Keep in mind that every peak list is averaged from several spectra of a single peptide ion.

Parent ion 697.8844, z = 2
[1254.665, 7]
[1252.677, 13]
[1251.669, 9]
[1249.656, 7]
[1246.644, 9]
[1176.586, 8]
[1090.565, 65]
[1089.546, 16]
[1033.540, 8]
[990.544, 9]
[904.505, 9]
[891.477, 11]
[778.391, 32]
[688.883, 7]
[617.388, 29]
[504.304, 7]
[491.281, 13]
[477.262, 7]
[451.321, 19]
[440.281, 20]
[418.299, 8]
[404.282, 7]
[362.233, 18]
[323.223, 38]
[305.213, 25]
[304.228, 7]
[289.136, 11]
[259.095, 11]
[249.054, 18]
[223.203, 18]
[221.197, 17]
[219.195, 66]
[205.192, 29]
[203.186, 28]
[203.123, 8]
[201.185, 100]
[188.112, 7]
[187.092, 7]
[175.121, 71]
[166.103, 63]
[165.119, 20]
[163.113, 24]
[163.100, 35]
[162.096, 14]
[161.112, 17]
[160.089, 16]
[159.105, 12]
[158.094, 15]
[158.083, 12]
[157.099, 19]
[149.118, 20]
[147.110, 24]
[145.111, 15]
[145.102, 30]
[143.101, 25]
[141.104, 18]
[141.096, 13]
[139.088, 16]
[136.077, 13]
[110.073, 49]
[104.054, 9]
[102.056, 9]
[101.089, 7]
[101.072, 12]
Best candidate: [iTRAQ8plex]-GEATDIVVMR (0.99)
Mods: an iTRAQ 8-plex tag on the N-terminus
Molecular formula: C52[13C]7H103N16[15N]O19S
Calculated mass: 1393.7542 Da
Explained intensity: 22%
Bond coverage: 6 of 9
Residues the ladder does not order: A3-D5, V8-M9
Identified fragments: 175.12 = y1; 504.30 = y4; 617.39 = y5; 904.51 = y8; 1033.54 = y9; 362.23 = b1; 491.28 = b2; 778.39 = b5; 891.48 = b6; 990.54 = b7; 158.09 = y1-NH3; 289.14 = y2-NH3; 688.88 = prec-H2O++; 102.06 = imm(E); 104.05 = imm(M); 305.21 = cleaved tag

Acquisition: The sample is from Escherichia coli. These are HCD spectra.